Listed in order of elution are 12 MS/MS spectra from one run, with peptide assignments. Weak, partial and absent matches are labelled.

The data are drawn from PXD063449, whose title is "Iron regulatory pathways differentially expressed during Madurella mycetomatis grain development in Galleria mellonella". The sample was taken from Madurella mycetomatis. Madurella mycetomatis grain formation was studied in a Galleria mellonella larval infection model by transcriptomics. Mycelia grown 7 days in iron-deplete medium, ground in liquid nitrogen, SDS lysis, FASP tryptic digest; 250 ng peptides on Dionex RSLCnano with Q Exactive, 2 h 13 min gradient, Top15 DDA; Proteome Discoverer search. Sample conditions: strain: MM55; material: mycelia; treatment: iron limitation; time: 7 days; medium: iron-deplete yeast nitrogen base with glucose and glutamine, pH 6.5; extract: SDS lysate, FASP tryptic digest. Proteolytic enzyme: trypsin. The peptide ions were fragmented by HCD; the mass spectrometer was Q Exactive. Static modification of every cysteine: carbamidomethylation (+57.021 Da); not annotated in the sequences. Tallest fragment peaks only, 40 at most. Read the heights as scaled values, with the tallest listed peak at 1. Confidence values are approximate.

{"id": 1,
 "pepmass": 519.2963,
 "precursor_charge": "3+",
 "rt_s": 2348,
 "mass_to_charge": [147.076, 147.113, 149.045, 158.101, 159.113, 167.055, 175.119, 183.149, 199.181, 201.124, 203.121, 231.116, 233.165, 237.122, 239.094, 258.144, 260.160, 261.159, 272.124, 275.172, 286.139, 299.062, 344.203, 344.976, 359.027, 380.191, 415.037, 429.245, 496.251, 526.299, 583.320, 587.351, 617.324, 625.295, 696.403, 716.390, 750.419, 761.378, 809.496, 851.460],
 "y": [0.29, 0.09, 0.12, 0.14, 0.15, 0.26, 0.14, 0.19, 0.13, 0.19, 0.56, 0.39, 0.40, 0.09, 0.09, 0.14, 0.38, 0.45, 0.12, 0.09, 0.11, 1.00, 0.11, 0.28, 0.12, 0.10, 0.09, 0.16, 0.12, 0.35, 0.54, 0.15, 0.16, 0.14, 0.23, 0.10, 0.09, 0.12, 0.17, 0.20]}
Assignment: VGDIVDIKVN(deam)GAVQK (prob. 55%)
Annotated peaks: 617.324 y(6); 258.144 y(2)-NH3; 272.124 b(3); 716.390 y(7); 147.113 y(1); 275.172 y(2)

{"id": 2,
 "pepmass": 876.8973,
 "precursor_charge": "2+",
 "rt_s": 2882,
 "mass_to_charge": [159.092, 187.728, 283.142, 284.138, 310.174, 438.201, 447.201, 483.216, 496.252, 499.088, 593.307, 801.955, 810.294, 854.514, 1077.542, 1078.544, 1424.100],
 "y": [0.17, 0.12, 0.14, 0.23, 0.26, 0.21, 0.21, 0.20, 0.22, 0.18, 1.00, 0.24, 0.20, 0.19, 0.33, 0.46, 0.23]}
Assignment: GDNM(ox)LEPTTNAPWYK (prob. 85%)
Annotated peaks: 593.307 y(4); 1077.542 y(9); 310.174 y(2); 284.138 int(PW); 496.252 y(3); 447.201 int(PWY); 483.216 b(5)-CH4SO; 159.092 W immonium; 283.142 int(NAP)

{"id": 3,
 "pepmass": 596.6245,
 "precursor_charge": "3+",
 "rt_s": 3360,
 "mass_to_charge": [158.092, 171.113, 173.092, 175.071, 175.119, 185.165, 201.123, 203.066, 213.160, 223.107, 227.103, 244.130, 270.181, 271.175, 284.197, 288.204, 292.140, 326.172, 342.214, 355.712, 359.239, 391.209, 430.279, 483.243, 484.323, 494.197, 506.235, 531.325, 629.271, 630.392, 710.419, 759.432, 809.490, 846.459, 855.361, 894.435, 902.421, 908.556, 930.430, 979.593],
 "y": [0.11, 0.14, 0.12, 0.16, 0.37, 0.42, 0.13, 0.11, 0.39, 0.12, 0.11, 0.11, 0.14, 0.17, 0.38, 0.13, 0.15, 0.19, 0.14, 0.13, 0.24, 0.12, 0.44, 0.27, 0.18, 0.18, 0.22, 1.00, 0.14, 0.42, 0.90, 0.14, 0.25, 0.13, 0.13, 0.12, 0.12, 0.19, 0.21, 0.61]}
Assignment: DSPGHVDFSSEVTAALR (prob. 99%)
Annotated peaks: 531.325 y(5); 430.279 y(4); 630.392 y(6); 175.119 y(1); 359.239 y(3); 506.235 int(PGHVD); 494.197 b(5); 271.175 y(2)-NH3; 175.071 a(2); 292.140 int(PGH); 759.432 y(7); 629.271 b(12)++; 342.214 y(3)-NH3; 855.361 b(8); 201.123 int(VT); 288.204 y(2); 846.459 y(8); 173.092 int(TA); 391.209 int(PGHV); 894.435 precursor++; 158.092 y(1)-NH3; 244.130 int(TAA); 203.066 b(2)

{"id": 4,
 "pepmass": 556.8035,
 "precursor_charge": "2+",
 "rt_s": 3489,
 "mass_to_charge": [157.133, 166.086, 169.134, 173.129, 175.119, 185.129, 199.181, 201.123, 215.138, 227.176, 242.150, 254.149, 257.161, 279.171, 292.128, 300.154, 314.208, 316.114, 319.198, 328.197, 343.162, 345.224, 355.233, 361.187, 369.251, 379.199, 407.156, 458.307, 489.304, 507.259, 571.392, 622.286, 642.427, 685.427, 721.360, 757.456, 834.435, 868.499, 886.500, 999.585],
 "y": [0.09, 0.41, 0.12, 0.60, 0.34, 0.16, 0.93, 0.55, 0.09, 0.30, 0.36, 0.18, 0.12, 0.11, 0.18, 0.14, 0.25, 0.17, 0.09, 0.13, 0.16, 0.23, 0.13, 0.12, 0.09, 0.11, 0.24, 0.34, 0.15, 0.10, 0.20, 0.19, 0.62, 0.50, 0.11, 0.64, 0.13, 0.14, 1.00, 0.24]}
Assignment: SKYQDVLIF (prob. 90%)
Annotated peaks: 166.086 y(1); 622.286 b(5); 834.435 b(7); 361.187 b(3)-H2O; 379.199 b(3); 721.360 b(6); 279.171 y(2); 507.259 b(4)

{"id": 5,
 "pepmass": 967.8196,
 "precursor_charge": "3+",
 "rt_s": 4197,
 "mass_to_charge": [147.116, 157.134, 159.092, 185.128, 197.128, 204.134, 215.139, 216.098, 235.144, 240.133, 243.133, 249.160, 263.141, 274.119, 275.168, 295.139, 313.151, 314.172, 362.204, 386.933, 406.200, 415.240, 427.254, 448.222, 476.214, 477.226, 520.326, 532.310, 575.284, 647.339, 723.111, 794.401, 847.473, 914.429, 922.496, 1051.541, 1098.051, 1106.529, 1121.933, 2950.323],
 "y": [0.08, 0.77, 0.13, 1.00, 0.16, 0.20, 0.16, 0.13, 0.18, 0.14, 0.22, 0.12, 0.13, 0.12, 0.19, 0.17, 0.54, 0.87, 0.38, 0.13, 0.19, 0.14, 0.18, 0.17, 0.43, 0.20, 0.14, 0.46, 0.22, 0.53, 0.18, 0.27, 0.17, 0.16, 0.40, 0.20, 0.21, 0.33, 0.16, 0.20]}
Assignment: AIEIYVPSQYVEQSELEKFDGISAGK as its M+1 isotope (prob. 75%); or AIEIYVPSQ(deam)YVEQSELEKFDGISAGK (prob. 10%); or AIEIYVPSQYVEQ(deam)SELEKFDGISAGK (prob. 5%)
Annotated peaks (best match): 185.128 b(2); 314.172 b(3); 157.134 a(2); 313.151 int(PSQ); 647.339 y(7); 532.310 y(6); 476.214 int(PSQY); 922.496 y(9); 362.204 y(4); 1106.529 y(20)++; 794.401 y(8); 575.284 int(PSQYV); 243.133 int(IE); 204.134 y(2); 1051.541 y(10); 275.168 y(3); 406.200 int(EIY); 427.254 b(4); 235.144 int(YV-CO); 295.139 int(PSQ-H2O); 448.222 int(KFDG); 215.139 int(IE-CO); 197.128 int(VP); 216.098 int(SQ); 263.141 int(YV); 147.116 y(1)

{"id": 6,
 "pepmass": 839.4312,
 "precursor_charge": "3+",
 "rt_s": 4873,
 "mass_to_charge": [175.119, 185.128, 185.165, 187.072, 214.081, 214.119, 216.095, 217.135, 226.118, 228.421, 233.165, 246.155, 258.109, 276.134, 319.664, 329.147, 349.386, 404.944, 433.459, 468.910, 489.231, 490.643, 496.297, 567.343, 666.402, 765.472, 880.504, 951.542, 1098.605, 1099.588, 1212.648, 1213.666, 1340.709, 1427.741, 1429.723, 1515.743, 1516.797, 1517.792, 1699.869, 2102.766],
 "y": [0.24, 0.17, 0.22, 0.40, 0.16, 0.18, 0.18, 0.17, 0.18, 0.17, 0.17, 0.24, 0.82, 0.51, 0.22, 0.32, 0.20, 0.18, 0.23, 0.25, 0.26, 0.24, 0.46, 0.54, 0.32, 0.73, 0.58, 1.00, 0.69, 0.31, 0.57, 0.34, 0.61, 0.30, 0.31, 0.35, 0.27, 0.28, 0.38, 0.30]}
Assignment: ADAAAGFIVGGASSGANFADVVAHLAR as its M+1 isotope (prob. 99%)
Annotated peaks: 951.542 y(9); 258.109 b(3); 765.472 y(7); 1098.605 y(10); 1340.709 y(13); 880.504 y(8); 1212.648 y(11); 567.343 y(5); 276.134 int(AGF); 496.297 y(4); 187.072 b(2); 1699.869 y(18); 666.402 y(6); 329.147 b(4); 1427.741 y(14); 246.155 y(2); 175.119 y(1); 214.119 int(AAA); 185.128 int(LA)

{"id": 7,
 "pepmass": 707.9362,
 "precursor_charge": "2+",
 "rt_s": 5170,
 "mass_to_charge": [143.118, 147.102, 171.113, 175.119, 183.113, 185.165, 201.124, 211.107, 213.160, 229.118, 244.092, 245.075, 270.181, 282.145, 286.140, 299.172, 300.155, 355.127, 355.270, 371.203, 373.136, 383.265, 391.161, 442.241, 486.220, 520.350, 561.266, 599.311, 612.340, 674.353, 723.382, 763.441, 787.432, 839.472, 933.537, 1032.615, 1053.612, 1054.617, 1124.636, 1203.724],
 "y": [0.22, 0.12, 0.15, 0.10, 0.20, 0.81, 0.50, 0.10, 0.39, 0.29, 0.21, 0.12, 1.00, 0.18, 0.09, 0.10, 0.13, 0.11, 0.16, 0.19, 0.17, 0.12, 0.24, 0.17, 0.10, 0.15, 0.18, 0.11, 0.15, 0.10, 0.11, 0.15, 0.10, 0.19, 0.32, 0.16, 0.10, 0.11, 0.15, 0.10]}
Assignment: IVGLVGIDQFLLK (prob. 99%)
Annotated peaks: 270.181 b(3); 185.165 a(2); 213.160 b(2); 933.537 y(8); 391.161 int(DQF); 1032.615 y(9); 355.270 y(3)-H2O; 520.350 y(4); 763.441 y(6); 383.265 b(4); 286.140 int(GID)

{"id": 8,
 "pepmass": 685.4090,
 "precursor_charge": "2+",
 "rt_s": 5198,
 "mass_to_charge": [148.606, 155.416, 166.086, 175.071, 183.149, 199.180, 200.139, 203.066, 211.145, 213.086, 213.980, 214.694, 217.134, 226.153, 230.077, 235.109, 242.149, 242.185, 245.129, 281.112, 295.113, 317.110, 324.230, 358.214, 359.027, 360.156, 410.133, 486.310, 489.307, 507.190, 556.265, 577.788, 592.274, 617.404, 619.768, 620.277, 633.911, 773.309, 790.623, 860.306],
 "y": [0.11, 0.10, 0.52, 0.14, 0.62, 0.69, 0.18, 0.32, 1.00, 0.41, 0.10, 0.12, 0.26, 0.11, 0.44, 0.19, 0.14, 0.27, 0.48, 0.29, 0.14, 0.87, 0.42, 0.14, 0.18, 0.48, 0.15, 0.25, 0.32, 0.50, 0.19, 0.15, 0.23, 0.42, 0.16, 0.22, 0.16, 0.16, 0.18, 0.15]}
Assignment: SDNLPLIKPFLL (prob. 60%)
Annotated peaks: 317.110 b(3); 617.404 y(5); 203.066 b(2); 489.307 y(4); 175.071 a(2)

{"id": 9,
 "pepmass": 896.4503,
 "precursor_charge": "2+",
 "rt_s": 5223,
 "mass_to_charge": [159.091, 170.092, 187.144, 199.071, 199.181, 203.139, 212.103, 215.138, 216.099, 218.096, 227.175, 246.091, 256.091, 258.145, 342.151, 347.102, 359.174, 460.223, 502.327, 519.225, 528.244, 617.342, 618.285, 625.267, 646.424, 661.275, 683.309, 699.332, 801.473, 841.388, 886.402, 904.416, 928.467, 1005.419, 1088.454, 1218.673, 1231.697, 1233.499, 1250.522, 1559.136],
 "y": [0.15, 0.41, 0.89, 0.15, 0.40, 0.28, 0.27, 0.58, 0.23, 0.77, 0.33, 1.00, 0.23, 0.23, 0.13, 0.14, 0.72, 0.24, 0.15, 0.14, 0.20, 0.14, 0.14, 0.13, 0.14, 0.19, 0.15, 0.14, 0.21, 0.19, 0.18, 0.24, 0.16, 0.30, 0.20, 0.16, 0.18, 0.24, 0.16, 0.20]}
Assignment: NMITGTSQADCAILIIA (prob. 85%)
Annotated peaks: 246.091 b(2); 218.096 a(2); 359.174 b(3); 203.139 y(2); 904.416 b(9); 1233.499 b(12)-NH3; 460.223 b(4); 886.402 b(9)-H2O; 1250.522 b(12); 618.285 b(6); 347.102 int(ADC); 342.151 b(3)-NH3

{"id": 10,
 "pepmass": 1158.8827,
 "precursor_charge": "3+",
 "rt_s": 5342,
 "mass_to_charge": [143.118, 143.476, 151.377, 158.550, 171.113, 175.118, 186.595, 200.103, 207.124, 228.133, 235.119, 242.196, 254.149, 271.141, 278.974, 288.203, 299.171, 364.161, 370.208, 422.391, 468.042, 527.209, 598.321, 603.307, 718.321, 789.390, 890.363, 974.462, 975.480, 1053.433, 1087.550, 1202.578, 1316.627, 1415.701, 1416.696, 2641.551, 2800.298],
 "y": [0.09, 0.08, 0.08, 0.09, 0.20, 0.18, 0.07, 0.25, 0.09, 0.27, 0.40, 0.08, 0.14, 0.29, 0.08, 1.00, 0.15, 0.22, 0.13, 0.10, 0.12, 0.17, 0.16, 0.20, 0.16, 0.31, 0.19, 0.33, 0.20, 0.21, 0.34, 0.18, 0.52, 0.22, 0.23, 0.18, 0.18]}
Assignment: VAGAALDVYPHEPAAN(deam)GDYFVNDLNAWAEDLR (prob. 50%); or VAGAALDVYPHEPAANGDYFVNDLNAWAEDLR as its M+1 isotope (prob. 40%)
Annotated peaks (best match): 288.203 y(2); 1316.627 y(11); 235.119 int(PH); 1087.550 y(9); 974.462 y(8); 789.390 y(6); 271.141 int(AGAA); 228.133 b(3); 200.103 int(AGA); 1416.696 y(12) 13C; 1415.701 y(12); 364.161 int(PHE); 603.307 y(5); 171.113 b(2); 1202.578 y(10); 175.118 y(1); 527.209 int(PAAN(deam)GD); 598.321 b(7); 299.171 b(4); 370.208 b(5); 207.124 int(PH-CO); 143.118 a(2)

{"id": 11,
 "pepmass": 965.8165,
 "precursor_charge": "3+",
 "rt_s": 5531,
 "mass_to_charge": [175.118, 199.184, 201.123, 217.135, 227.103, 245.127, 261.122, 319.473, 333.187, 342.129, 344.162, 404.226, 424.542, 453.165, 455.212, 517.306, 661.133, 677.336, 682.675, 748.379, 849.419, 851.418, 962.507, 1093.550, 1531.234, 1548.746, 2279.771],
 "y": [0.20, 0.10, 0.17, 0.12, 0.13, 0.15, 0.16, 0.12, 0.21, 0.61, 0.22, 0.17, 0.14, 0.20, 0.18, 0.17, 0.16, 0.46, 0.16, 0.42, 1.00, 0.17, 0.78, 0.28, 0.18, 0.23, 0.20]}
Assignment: LSLSEPYTVAGVEPEDLMLTACLAASR as its M+2 isotope (prob. 90%)
Annotated peaks: 849.419 y(8); 962.507 y(9); 342.129 int(PED); 677.336 y(6); 748.379 y(7); 1093.550 y(10); 333.187 y(3); 175.118 y(1); 455.212 int(VEPE); 517.306 y(5); 404.226 y(4); 201.123 b(2); 261.122 int(PY); 245.127 y(2)-NH3; 227.103 int(EP)

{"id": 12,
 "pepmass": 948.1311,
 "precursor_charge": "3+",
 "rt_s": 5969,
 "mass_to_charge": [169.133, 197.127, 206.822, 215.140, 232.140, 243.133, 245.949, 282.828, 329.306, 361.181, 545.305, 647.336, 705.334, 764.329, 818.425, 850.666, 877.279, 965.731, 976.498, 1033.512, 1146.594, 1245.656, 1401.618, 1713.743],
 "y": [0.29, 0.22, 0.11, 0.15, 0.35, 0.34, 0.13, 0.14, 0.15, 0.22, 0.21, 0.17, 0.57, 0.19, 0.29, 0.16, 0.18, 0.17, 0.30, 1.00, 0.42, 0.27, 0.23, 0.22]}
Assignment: ELLSSYGFDGDNTPVVLGSALCALEGR as its M+2 isotope (prob. 85%)
Annotated peaks: 1033.512 y(10); 705.334 y(6); 1146.594 y(11); 232.140 y(2); 243.133 b(2); 976.498 y(9); 169.133 int(PV-CO); 818.425 y(7); 1245.656 y(12); 361.181 y(3); 197.127 int(PV); 545.305 y(5); 215.140 a(2)